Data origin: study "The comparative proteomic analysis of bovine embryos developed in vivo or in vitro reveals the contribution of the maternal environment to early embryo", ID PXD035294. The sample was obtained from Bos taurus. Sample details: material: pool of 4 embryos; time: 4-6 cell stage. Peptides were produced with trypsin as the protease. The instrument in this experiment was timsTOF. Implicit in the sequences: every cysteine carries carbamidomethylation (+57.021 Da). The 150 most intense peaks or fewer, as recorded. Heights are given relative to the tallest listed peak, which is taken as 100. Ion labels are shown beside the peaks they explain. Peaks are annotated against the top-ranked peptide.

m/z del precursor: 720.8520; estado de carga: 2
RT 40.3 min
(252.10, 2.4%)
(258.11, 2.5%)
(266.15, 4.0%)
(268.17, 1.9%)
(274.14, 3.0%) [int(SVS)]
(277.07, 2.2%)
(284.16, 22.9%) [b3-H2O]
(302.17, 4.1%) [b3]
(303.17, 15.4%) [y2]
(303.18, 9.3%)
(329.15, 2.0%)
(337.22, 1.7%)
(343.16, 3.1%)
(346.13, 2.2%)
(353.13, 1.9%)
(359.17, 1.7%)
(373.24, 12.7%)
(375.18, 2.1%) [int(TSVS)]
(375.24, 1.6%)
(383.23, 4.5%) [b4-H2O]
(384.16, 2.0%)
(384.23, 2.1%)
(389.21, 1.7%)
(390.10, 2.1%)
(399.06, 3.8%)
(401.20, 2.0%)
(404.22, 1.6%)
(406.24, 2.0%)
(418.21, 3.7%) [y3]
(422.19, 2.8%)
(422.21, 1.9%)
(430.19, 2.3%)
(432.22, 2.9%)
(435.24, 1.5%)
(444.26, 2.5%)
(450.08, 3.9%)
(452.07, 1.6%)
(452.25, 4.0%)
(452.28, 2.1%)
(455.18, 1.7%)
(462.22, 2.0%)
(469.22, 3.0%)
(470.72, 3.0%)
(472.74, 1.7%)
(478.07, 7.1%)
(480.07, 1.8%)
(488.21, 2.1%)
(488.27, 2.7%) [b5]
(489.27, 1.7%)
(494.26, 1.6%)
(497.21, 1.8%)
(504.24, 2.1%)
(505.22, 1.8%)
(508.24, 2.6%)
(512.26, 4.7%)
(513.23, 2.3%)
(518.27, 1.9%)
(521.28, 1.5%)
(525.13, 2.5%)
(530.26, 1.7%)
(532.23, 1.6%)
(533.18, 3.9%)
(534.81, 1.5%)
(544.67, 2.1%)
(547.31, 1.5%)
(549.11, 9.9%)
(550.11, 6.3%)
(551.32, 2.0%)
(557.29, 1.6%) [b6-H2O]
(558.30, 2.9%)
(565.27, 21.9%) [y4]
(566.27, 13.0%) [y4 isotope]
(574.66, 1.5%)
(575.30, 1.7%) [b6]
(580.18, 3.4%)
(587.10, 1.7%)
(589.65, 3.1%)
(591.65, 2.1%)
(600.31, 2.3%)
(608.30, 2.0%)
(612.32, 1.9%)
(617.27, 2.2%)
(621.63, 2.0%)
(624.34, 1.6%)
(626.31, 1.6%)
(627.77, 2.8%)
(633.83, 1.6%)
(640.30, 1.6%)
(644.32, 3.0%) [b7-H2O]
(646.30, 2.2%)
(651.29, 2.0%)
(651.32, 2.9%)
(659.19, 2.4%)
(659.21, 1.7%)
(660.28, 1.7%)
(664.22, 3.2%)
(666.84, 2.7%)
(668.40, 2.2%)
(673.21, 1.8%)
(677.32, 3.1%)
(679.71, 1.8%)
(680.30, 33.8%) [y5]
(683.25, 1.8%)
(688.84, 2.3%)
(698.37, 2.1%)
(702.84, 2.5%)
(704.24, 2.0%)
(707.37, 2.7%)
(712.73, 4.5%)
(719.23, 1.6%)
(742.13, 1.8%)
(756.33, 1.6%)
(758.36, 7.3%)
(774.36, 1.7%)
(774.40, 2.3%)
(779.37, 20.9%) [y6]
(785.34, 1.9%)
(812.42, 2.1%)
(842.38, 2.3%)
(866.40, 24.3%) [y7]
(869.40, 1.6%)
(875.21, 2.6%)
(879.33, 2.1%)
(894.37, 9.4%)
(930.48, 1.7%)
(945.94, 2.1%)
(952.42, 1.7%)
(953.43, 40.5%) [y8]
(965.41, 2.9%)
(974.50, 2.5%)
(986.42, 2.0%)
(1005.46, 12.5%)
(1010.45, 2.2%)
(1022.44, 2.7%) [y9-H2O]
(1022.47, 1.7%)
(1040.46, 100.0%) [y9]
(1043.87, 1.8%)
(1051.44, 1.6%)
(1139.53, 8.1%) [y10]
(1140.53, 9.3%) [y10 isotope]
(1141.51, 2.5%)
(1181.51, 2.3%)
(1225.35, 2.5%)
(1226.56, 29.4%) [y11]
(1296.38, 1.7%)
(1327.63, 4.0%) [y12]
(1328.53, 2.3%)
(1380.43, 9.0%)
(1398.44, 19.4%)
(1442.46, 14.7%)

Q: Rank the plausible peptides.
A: LTSVSSSVDFDQR (prob. 0.99)

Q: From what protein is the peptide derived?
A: Transmembrane protein 63B (TMEM63B, A0AAA9TDC3), residues 96 to 108.